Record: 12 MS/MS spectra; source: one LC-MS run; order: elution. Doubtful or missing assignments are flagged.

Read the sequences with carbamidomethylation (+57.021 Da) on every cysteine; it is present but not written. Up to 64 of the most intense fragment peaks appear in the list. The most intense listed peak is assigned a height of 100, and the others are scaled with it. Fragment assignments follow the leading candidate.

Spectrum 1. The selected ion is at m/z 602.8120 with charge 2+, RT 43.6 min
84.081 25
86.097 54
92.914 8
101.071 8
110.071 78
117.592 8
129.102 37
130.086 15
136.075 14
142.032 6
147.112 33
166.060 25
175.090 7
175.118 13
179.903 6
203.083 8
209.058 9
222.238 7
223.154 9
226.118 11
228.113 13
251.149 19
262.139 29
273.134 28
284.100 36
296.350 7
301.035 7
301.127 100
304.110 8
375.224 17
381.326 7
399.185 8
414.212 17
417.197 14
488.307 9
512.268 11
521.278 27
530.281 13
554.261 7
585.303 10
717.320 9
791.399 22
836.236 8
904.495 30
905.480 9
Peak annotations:
m/z 147.11: y1
m/z 262.14: y2
m/z 375.22: y3
m/z 488.31: y4
m/z 791.40: y7
m/z 904.50: y8
m/z 521.28: y9²⁺
m/z 301.13: b2
m/z 414.21: b3
m/z 717.32: b6
m/z 129.10: y1-H2O
m/z 130.09: y1-NH3
m/z 512.27: y9-H2O²⁺
m/z 273.13: a2
m/z 223.15: int. HL-CO
m/z 251.15: int. HL
m/z 304.11: int. TSD
m/z 417.20: int. LTSD
m/z 84.08: immonium K-NH3
m/z 86.10: immonium L/I
m/z 110.07: immonium H
m/z 136.08: immonium Y
Likeliest peptide: YHLTSDLLDK, firm
Chemical formula: C54H85N13O18 | Monoisotopic mass: 1203.6136 Da

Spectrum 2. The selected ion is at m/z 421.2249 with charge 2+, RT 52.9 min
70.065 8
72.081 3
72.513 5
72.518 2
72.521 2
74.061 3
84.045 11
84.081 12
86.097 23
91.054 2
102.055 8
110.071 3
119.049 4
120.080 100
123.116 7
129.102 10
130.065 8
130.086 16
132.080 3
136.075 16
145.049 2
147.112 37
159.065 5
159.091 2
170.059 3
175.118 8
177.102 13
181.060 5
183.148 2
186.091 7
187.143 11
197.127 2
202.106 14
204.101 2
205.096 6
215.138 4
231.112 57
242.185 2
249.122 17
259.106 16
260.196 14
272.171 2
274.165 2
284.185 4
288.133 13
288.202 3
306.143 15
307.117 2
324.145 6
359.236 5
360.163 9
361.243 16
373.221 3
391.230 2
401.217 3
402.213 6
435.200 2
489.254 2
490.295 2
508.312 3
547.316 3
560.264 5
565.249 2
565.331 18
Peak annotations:
m/z 147.11: y1
m/z 260.20: y2
m/z 361.24: y3
m/z 508.31: y4
m/z 565.33: y5
m/z 129.10: y1-H2O
m/z 130.09: y1-NH3
m/z 242.19: y2-H2O
m/z 490.30: y4-H2O
m/z 547.32: y5-H2O
m/z 274.17: y5-H2O²⁺
m/z 259.11: b2-H2O
m/z 102.06: a1
m/z 249.12: a2
m/z 306.14: a3
m/z 177.10: int. FG-CO
m/z 187.14: int. TI-CO
m/z 197.13: int. TI-H2O
m/z 205.10: int. FG
m/z 215.14: int. TI
m/z 74.06: immonium T
m/z 84.05: immonium E-H2O
m/z 84.08: immonium K-NH3
m/z 86.10: immonium L/I
m/z 120.08: immonium F
Likeliest peptide: EFGFTIK, firm
Chemical formula: C41H60N8O11 | Monoisotopic mass: 840.4382 Da

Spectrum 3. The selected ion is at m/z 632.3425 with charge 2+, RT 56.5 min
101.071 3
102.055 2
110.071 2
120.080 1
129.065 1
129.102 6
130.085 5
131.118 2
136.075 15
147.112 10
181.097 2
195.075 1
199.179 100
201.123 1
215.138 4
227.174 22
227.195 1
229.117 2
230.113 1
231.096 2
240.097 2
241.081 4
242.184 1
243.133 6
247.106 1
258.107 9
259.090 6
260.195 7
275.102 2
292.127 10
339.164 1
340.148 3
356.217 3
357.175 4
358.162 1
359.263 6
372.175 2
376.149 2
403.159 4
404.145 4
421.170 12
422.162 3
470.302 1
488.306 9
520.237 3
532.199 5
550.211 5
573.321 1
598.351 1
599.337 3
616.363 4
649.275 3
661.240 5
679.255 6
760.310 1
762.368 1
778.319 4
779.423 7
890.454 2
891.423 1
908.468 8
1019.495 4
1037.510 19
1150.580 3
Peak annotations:
m/z 147.11: y1
m/z 260.20: y2
m/z 359.26: y3
m/z 488.31: y4
m/z 616.36: y5
m/z 779.42: y6
m/z 908.47: y7
m/z 1037.51: y8
m/z 227.17: b2
m/z 356.22: b3
m/z 129.10: y1-H2O
m/z 130.09: y1-NH3
m/z 242.18: y2-H2O
m/z 598.35: y5-H2O
m/z 599.34: y5-NH3
m/z 890.45: y7-H2O
m/z 1019.50: y8-H2O
m/z 199.18: a2
m/z 201.12: int. EV-CO
m/z 215.14: int. IE-CO
m/z 229.12: int. EV
m/z 230.11: int. QE-CO
m/z 231.10: int. EE-CO
m/z 240.10: int. QE-H2O
m/z 241.08: int. EE-H2O
m/z 243.13: int. IE
m/z 258.11: int. QE
m/z 259.09: int. EE
m/z 292.13: int. YQ
m/z 339.16: int. QEV-H2O
m/z 357.18: int. QEV
m/z 372.18: int. IEE
m/z 403.16: int. EYQ-H2O
m/z 421.17: int. EYQ
m/z 520.24: int. YQEV
m/z 550.21: int. EEYQ
m/z 101.07: immonium Q
m/z 102.06: immonium E
m/z 136.08: immonium Y
Likeliest peptide: LIEEYQEVLK, firm
Chemical formula: C58H94N12O19 | Monoisotopic mass: 1262.6758 Da

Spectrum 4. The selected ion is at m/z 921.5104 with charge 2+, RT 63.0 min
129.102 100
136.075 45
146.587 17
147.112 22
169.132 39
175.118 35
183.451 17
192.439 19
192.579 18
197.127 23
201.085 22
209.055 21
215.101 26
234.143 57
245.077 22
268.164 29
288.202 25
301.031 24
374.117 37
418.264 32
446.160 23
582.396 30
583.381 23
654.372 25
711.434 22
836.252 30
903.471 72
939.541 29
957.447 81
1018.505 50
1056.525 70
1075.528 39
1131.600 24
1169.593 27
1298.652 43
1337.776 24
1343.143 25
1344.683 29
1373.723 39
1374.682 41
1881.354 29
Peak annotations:
m/z 147.11: y1
m/z 234.14: y2
m/z 418.26: y4
m/z 903.47: y9
m/z 1018.51: y10
m/z 1131.60: y11
m/z 1373.72: y13
m/z 582.40: b6
m/z 711.43: b7
m/z 939.54: b9
m/z 129.10: y1-H2O
m/z 268.16: b3-NH3
Likeliest peptide: KVGALLELDGPTTEALSK, good
Chemical formula: C81H140N20O28 | Monoisotopic mass: 1841.0146 Da

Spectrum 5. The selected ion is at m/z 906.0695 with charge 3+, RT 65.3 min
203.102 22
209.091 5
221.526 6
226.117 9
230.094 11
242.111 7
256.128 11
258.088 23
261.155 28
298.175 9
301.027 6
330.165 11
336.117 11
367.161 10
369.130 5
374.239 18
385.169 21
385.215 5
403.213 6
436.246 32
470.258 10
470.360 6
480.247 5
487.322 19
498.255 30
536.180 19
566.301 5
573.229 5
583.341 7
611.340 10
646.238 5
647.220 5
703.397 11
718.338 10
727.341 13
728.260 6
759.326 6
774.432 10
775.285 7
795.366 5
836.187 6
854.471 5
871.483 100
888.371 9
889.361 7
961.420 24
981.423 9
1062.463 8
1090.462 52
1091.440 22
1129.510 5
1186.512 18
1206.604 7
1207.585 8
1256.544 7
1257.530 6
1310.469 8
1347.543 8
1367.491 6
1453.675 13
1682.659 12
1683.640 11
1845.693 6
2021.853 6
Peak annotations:
m/z 261.16: y2
m/z 374.24: y3
m/z 487.32: y4
m/z 703.40: y6
m/z 774.43: y7
m/z 871.48: y8
m/z 436.25: y8²⁺
m/z 1206.60: y11
m/z 203.10: b2
m/z 403.21: b4
m/z 961.42: b9
m/z 1090.46: b10
m/z 1347.54: b12
m/z 1682.66: b15
m/z 298.18: b3-H2O
m/z 1062.46: a10
m/z 230.09: int. PC-CO
m/z 256.13: int. PAS
m/z 258.09: int. PC
m/z 330.17: int. SEL
m/z 336.12: int. YDG
m/z 385.17: int. PASE
m/z 470.26: int. ELIN
m/z 498.26: int. PASEL
m/z 536.18: int. PCYD
m/z 611.34: int. PASELI
Likeliest peptide: TTISDDRGDEPCYDGYPASELINK, firm
Chemical formula: C114H174N30O45S | Monoisotopic mass: 2715.1970 Da

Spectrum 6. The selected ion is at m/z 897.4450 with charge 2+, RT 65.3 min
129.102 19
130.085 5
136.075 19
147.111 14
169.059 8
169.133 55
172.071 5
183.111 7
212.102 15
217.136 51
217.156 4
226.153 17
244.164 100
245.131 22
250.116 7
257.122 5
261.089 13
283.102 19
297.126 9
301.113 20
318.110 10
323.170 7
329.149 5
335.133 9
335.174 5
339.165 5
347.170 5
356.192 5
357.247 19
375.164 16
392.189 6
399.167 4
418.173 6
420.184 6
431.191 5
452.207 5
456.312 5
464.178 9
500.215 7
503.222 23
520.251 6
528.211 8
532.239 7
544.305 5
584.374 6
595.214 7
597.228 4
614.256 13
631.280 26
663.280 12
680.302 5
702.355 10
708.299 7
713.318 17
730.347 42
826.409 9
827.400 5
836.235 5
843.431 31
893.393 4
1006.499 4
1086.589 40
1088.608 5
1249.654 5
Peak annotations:
m/z 147.11: y1
m/z 244.16: y2
m/z 357.25: y3
m/z 456.31: y4
m/z 584.37: y5
m/z 1086.59: y9
m/z 1249.65: y10
m/z 245.13: b2
m/z 431.19: b4
m/z 708.30: b6
m/z 129.10: y1-H2O
m/z 130.09: y1-NH3
m/z 226.15: y2-H2O
m/z 528.21: b5-NH3
m/z 217.14: a2
m/z 680.30: a6
m/z 283.10: int. EGN-H2O
m/z 301.11: int. EGN
m/z 318.11: int. MEG
m/z 335.13: int. GNY
m/z 356.19: int. QQV
m/z 375.16: int. NYP
m/z 420.18: int. YQQ
m/z 464.18: int. EGNY
m/z 503.22: int. PNYQ
m/z 631.28: int. PNYQQ
m/z 730.35: int. PNYQQV
m/z 136.08: immonium Y
Likeliest peptide: LMEGNYPNYQQVIPK, firm
Chemical formula: C81H124N20O24S | Monoisotopic mass: 1792.8818 Da

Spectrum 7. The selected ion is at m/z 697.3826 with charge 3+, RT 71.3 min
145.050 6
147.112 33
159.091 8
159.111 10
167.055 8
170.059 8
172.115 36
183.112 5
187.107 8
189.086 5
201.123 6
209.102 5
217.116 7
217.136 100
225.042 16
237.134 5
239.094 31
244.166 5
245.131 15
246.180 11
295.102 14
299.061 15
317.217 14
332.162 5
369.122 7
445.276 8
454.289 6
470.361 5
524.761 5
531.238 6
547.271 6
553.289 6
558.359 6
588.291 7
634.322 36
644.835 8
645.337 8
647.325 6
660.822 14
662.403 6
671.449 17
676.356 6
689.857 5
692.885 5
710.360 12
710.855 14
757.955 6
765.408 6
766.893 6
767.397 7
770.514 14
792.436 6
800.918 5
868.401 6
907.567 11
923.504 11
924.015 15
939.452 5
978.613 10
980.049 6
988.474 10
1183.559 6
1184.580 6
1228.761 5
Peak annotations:
m/z 147.11: y1
m/z 246.18: y2
m/z 317.22: y3
m/z 159.11: y3²⁺
m/z 445.28: y4
m/z 558.36: y5
m/z 671.45: y6
m/z 770.51: y7
m/z 907.57: y8
m/z 454.29: y8²⁺
m/z 978.61: y9
m/z 1228.76: y11
m/z 757.96: y14²⁺
m/z 923.50: y17²⁺
m/z 980.05: y18²⁺
m/z 245.13: b2
m/z 332.16: b3
m/z 1183.56: b11
m/z 660.82: b12²⁺
m/z 710.36: b13²⁺
m/z 766.89: b14²⁺
m/z 217.14: a2
m/z 183.11: int. LS-H2O
m/z 201.12: int. LS
m/z 209.10: int. AH
m/z 237.13: int. HV
m/z 710.86: b13²⁺ isotope
m/z 767.40: b14²⁺ isotope
Likeliest peptide: MLSEDKASHLAHVILQAVK, firm
Chemical formula: C92H156N26O27S | Monoisotopic mass: 2089.1354 Da

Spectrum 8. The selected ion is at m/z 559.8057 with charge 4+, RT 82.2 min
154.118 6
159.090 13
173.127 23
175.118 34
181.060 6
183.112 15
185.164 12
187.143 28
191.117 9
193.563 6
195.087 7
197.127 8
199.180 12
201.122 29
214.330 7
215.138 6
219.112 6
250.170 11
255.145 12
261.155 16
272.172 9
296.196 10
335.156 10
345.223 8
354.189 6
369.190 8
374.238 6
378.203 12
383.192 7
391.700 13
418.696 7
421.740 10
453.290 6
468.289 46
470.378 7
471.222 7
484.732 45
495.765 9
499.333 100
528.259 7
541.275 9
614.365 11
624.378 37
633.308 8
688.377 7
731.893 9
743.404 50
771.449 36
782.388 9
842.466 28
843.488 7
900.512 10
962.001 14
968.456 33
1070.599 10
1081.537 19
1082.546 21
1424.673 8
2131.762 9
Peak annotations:
m/z 175.12: y1
m/z 499.33: y4
m/z 250.17: y4²⁺
m/z 614.37: y5
m/z 743.40: y6
m/z 842.47: y7
m/z 421.74: y7²⁺
m/z 962.00: y16²⁺
m/z 201.12: b2
m/z 183.11: b2-H2O
m/z 296.20: b3-H2O
m/z 173.13: a2
m/z 369.19: int. PDR
m/z 782.39: int. PDRWNL
m/z 159.09: immonium W
Likeliest peptide: VTIPDRWNLADLVEDPVKR, good
Chemical formula: C100H162N28O30 | Monoisotopic mass: 2235.2012 Da

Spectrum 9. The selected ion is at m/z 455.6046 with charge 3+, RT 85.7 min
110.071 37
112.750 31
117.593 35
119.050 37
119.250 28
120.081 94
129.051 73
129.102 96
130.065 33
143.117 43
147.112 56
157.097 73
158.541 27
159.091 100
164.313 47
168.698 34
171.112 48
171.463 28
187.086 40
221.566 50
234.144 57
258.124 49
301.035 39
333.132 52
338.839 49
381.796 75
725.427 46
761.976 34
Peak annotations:
m/z 147.11: y1
m/z 234.14: y2
m/z 725.43: y6
m/z 171.11: b2
m/z 129.10: y1-H2O
m/z 143.12: a2
m/z 110.07: immonium H
m/z 159.09: immonium W
Likeliest peptide: IGVAWLQHLLSK, good
Chemical formula: C65H105N17O15 | Monoisotopic mass: 1363.7976 Da

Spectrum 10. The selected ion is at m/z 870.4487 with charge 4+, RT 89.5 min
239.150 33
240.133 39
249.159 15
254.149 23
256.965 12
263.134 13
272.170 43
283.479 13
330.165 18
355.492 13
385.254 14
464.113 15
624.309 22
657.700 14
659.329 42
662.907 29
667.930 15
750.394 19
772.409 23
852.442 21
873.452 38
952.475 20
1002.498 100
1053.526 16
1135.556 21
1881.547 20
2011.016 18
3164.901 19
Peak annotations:
m/z 272.17: y2
m/z 385.25: y3
m/z 659.33: y5
m/z 330.17: y5²⁺
m/z 772.41: y6
m/z 873.45: y7
m/z 1002.50: y8
m/z 239.15: b2-H2O
m/z 240.13: b2-NH3
Likeliest peptide: QKPPFYPTDFGLYGKPTLVNNVETLCNIPR, tentative

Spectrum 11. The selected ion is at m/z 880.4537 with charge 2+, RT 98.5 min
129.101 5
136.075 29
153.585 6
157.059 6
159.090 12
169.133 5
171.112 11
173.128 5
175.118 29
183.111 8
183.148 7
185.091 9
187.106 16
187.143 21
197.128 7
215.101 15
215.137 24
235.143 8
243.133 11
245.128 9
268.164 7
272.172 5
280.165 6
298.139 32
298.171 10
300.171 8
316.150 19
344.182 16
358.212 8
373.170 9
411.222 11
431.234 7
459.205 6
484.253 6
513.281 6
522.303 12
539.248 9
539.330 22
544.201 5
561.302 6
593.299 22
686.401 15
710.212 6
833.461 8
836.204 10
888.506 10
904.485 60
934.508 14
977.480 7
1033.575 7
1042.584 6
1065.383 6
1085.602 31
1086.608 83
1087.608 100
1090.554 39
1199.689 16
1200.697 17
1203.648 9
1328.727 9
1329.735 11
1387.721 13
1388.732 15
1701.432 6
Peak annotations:
m/z 175.12: y1
m/z 561.30: y5
m/z 904.49: y8
m/z 1090.55: y9
m/z 1203.65: y10
m/z 1387.72: y12
m/z 171.11: b2
m/z 373.17: b4
m/z 539.25: b6-H2O
m/z 484.25: int. PSIW
m/z 159.09: immonium W
m/z 1388.73: y12 isotope
Likeliest peptide: IGSDPSIWPFVTLGDR, good
Chemical formula: C81H122N20O24 | Monoisotopic mass: 1758.8941 Da

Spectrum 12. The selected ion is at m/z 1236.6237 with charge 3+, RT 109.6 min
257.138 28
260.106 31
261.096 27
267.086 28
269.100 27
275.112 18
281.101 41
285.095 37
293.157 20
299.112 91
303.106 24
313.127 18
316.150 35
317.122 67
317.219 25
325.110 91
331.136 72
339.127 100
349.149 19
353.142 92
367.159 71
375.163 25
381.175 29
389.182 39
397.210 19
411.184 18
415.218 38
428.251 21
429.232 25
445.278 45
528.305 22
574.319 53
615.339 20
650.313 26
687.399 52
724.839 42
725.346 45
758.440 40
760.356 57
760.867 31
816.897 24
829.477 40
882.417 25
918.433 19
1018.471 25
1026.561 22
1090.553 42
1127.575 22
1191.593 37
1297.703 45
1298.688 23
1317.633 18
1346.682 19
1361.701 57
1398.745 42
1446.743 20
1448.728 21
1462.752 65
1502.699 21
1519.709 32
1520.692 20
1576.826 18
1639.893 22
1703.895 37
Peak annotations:
m/z 317.22: y3
m/z 445.28: y4
m/z 574.32: y5
m/z 687.40: y6
m/z 758.44: y7
m/z 829.48: y8
m/z 1090.55: y10
m/z 1191.59: y11
m/z 1361.70: y13
m/z 1462.75: y14
m/z 1703.90: y17
m/z 429.23: b4
m/z 528.31: b5
m/z 615.34: b6
m/z 918.43: b9
m/z 1317.63: b13
m/z 1519.71: b15
m/z 428.25: y4-NH3
m/z 1026.56: y10-CH4SO
m/z 1297.70: y13-CH4SO
m/z 1639.89: y17-CH4SO
m/z 1502.70: b15-NH3
m/z 260.11: int. MGA
m/z 316.15: int. SLD
m/z 415.22: int. SLDV
Likeliest peptide: ISLDVSGMDLATNMALMGAIGAITGLTNM(ox)AALEQAVK, good
Chemical formula: C157H271N41O53S4 | Monoisotopic mass: 3706.8654 Da

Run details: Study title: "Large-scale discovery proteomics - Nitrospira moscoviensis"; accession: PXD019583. Biological source: Nitrospira moscoviensis. Soluble proteins: bead/sonication lysis, TCA precipitation, urea, DTT/IAM, trypsin, high pH RP fractionation (8 fractions). Membranes: French press, ultracentrifugation, DDM solubilisation, LysC/trypsin/chymotrypsin digests, Oasis HLB. Nano-LC DDA on Q Exactive Plus, duplicate injections. The sample: run type: fraction series; strain: M-1; genome: NZ_CP011801.1; material: cells; medium: NOB mineral salts medium with nitrite; setting: membrane bioreactor, steady state; extract: soluble protein fraction, high pH reversed-phase fractionated; fraction: high pH fraction 8. The peptides result from digestion with trypsin.